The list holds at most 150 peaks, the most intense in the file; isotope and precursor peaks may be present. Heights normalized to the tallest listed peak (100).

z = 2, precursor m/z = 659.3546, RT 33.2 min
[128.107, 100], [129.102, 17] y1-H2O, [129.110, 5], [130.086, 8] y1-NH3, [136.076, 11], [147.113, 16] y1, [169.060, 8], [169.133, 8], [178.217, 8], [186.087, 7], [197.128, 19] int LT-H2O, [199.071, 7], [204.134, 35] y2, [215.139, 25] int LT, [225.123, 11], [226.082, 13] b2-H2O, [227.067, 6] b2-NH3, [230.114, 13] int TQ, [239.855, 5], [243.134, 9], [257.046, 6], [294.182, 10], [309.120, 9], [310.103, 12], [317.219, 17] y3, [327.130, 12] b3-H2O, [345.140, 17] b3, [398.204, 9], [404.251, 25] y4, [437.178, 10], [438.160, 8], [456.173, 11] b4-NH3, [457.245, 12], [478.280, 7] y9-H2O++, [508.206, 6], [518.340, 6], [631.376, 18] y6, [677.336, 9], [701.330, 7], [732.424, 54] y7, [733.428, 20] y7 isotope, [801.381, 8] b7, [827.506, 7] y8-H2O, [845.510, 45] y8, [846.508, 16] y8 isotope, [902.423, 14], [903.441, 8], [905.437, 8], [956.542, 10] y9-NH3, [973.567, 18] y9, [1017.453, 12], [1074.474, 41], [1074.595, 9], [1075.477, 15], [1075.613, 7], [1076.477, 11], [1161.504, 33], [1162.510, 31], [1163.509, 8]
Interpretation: ENTQLTNLSIGK (secure, 99%)
Elemental formula: C55H96N16O21; Monoisotopic mass: 1316.6936 Da; Error: +0.8 ppm; Organism: Flavobacterium johnsoniae; Measured neutral mass: 1316.695 Da; Order taken from the database: E1-T3

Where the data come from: The specimen is from Flavobacterium johnsoniae UW101. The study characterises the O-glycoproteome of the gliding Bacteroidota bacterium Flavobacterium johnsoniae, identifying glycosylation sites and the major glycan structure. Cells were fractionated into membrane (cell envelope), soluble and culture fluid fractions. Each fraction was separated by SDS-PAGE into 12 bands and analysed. Recorded for this sample: strain: UW101; extract: SDS-PAGE gel bands, trypsin digest. Proteins were proteolysed with trypsin. Instrument | Orbitrap Fusion Lumos.